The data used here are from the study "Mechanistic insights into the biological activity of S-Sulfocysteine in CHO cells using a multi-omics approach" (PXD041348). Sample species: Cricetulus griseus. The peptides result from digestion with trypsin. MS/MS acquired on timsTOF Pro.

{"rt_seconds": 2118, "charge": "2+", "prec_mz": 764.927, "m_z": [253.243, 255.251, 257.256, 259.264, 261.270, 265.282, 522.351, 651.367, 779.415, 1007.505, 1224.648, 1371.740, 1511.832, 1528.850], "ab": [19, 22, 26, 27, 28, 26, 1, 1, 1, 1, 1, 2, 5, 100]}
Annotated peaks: 522.351 is y(2)+ +AK(tmtpro) | 651.367 is b(4)+ | 779.415 is b(5)+ +Q | 1007.505 is b(7)+ +NN | 1528.850 is precursor+
Match: (tmtpro)-STSAQNNAK(tmtpro)
Probability correct: 0.80
Competing matches: none of these [0.20]